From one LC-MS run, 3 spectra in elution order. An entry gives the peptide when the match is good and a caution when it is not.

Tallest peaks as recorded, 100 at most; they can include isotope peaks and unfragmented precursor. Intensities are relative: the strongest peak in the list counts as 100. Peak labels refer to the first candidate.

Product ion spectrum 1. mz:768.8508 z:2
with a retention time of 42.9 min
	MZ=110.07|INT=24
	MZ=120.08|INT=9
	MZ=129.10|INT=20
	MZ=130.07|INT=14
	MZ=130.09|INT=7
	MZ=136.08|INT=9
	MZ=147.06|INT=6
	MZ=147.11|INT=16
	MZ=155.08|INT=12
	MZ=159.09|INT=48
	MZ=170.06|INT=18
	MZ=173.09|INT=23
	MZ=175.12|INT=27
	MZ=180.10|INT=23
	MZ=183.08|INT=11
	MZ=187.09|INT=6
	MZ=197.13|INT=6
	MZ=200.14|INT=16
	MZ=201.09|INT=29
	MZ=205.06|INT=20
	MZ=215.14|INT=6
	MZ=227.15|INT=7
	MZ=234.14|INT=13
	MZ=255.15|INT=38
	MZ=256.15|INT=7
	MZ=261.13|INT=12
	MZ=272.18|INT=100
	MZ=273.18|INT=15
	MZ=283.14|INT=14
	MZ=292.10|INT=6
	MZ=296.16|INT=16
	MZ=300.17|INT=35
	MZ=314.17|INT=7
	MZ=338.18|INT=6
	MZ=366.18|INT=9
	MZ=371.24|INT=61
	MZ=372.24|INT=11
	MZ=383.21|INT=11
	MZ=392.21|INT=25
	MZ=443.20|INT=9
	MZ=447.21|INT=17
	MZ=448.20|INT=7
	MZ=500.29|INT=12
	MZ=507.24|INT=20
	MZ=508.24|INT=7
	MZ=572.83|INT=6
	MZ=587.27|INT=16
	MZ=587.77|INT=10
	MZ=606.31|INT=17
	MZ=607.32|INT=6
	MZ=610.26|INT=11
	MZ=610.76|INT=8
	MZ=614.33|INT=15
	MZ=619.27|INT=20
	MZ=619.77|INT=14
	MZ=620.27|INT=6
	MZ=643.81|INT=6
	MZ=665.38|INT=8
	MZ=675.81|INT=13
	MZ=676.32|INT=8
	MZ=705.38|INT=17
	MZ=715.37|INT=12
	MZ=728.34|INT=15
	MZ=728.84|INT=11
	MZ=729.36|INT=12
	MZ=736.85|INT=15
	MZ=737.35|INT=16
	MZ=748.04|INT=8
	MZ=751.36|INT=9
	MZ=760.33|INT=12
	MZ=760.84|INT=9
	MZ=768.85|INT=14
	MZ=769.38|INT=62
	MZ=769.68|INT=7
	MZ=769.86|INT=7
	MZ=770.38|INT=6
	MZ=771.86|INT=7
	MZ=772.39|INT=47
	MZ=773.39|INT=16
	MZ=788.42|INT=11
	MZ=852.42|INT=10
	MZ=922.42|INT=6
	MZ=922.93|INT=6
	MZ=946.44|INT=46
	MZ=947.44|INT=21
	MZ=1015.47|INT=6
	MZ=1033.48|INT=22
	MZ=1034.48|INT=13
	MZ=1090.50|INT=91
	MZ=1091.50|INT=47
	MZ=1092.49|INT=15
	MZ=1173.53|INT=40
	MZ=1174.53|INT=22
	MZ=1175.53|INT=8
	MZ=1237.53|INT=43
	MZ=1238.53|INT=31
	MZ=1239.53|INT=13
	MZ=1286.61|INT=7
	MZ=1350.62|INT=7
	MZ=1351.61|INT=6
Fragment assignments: y1 +R 175.12 | y3 +PV 371.24 | y4 +E 500.29 | y5 +N 614.33 | y6 +T 715.37 | y7 +G 772.39 | y8 +C(pam) 946.44 | y9 +S 1033.48 | y10 +G 1090.50 | y11 +M(ox) 1237.53 | y11^2 619.27 | y12 +L 1350.62 | y12^2 675.81 | b2 +WL 300.17 | b3 +M(ox) 447.21 | y9-H2O 1015.47 | y11-CH4SO 1173.53 | y11-CH4SO^2 587.27 | y11-H2O^2 610.26 | y12-CH4SO 1286.61 | y12-CH4SO^2 643.81 | b3-CH4SO 383.21 | a2 272.18 | precursor-CH4SO^2 736.85 | precursor-NH3^2 760.33 | precursor^2 768.85 | internal PV 197.13 | internal M(ox)G 205.06 | internal LM(ox) 261.13 | internal M(ox)GS 292.10 | imm(W) 159.09 | a2 M+1 273.18 | y3 M+1 372.24 | y11-CH4SO^2 M+1 587.77 | y11^2 M+1 619.77 | y11^2 M+2 620.27 | y12^2 M+1 676.32 | precursor-CH4SO^2 M+1 737.35 | precursor-NH3^2 M+1 760.84 | y7 M+1 773.39 | y8 M+1 947.44 | y9 M+1 1034.48 | y10 M+1 1091.50 | y10 M+2 1092.49 | y11-CH4SO M+1 1174.53 | y11-CH4SO M+2 1175.53 | y11 M+1 1238.53 | y11 M+2 1239.53
Top hit: WLM(ox)GSC(pam)GTNEPVR - fairly high, 90%

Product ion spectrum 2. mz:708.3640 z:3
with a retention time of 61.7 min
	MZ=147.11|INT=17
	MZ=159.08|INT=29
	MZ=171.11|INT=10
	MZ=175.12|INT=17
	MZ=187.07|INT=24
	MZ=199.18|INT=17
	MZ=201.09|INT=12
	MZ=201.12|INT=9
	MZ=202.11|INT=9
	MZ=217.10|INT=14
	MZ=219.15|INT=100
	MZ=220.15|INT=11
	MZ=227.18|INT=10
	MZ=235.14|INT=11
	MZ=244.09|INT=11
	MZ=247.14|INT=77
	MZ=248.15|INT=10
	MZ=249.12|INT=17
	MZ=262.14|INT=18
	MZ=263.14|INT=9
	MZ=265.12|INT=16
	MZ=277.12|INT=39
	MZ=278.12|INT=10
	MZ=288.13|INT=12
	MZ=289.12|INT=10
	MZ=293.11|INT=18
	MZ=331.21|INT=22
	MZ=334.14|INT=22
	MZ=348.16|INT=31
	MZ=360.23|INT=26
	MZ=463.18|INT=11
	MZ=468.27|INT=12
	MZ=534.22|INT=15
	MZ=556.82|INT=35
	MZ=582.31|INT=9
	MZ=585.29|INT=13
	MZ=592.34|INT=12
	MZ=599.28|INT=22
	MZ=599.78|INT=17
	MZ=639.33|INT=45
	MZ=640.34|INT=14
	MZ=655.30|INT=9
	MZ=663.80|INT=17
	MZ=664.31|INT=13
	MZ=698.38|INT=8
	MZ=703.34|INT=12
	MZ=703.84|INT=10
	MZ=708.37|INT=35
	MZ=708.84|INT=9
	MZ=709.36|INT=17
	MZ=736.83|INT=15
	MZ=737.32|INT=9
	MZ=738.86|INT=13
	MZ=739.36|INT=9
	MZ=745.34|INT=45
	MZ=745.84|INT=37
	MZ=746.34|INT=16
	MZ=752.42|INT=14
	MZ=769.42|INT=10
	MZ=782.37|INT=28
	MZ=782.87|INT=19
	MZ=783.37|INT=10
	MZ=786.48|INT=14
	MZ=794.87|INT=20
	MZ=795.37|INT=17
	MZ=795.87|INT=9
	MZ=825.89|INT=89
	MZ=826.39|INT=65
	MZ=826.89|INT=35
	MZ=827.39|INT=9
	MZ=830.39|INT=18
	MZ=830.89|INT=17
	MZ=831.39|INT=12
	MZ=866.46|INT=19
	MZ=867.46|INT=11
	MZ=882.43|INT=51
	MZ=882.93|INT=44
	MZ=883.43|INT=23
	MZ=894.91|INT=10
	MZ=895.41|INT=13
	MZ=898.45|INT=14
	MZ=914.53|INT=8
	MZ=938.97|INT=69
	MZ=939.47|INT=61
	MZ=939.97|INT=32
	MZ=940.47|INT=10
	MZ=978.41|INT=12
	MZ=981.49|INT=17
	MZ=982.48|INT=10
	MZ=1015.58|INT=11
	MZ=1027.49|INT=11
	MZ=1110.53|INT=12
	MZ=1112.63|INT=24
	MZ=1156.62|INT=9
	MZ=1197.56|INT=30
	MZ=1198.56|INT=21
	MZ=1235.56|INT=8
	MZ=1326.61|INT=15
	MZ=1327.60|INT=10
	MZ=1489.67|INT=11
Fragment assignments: y1 +K 147.11 | y2 +D 262.14 | y8 978.41 | y10 +TR 1235.56 | y12^2 +AV 703.34 | y13^2 +A 738.86 | y14^2 +S 782.37 | y15^2 +S 825.89 | y16^2 +L 882.43 | y17^2 +L 938.97 | b2 +FV 247.14 | b3 +L 360.23 | a2 219.15 | precursor^3 708.37 | a2 M+1 220.15 | b2 M+1 248.15 | y12^2 M+1 703.84 | y13^2 M+1 739.36 | y14^2 M+1 782.87 | y14^2 M+2 783.37 | y15^2 M+1 826.39 | y15^2 M+2 826.89 | y15^2 M+3 827.39 | y16^2 M+1 882.93 | y16^2 M+2 883.43 | y17^2 M+1 939.47 | y17^2 M+2 939.97 | y17^2 M+3 940.47
Top hit: FVLLSSAAVTRPNW(ox)SSEDK - low, 60%; FVLLSSAAVTRP(ox)NWSSEDK - very low, 15%
These differ only in where the modification sits.

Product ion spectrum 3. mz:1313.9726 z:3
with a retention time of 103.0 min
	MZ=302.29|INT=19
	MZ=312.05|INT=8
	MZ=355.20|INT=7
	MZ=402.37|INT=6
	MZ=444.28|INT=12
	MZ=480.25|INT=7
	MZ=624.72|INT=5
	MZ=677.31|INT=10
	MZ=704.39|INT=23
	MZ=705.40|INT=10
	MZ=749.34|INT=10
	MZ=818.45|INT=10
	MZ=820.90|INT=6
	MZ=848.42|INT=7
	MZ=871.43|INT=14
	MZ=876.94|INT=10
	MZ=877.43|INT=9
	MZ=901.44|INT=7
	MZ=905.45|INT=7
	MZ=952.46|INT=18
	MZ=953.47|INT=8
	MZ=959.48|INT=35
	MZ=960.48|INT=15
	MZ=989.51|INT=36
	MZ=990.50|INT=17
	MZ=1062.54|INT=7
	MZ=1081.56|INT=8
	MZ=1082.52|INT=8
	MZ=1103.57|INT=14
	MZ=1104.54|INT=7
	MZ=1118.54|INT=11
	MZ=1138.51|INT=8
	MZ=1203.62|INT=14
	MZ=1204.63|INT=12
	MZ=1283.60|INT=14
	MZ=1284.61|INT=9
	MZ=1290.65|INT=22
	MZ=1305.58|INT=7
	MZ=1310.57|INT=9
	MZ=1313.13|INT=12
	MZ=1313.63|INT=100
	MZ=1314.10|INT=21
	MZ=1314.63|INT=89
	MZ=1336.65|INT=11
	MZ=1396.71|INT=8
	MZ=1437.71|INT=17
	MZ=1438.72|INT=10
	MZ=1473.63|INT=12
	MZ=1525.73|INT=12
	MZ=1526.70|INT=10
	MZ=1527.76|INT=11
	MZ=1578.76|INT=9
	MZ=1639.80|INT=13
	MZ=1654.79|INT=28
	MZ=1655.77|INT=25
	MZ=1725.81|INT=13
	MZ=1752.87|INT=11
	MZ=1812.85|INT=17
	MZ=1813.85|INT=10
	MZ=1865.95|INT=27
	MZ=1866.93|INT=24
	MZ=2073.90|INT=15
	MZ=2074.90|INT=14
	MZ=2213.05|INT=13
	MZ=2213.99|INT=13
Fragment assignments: y6 704.39 | y7 +N 818.45 | y9 +GN 989.51 | y11 +TL 1203.62 | y12 +S 1290.65 | y13 +F 1437.71 | y15 +GC(cam) 1654.79 | y16 +A 1725.81 | y17 +S 1812.85 | y20 +GGM(ox) 2073.90 | b9 871.43 | b11 +PL 1081.56 | b13 +SD 1283.60 | b14 +I 1396.71 | b15 +E 1525.73 | b16 +N 1639.80 | b17 +L 1752.87 | b17^2 876.94 | b18 +L 1865.95 | precursor^3 1313.63 | y6 M+1 705.40 | b13 M+1 1284.61 | y17 M+1 1813.85 | y20 M+1 2074.90
Top hit: GIVSDDGARPLSDIENLLGGM(ox)SAGC(cam)FSTLGNNPFDVVK isolated at M+1 - fairly high, 90%

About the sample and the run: In terms of species, the sample is from Ectocarpus siliculosus. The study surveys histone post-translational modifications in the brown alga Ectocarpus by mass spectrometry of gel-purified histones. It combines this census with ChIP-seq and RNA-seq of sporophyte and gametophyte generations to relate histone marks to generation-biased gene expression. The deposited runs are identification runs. Sample conditions: strain: Ec32; material: histones from isolated nuclei; extract: acid-extracted histones, SDS-PAGE gel band, protease digest. Proteins were subjected to digestion with trypsin. Acquisition details: instrument Q Exactive HF-X, fragmentation HCD.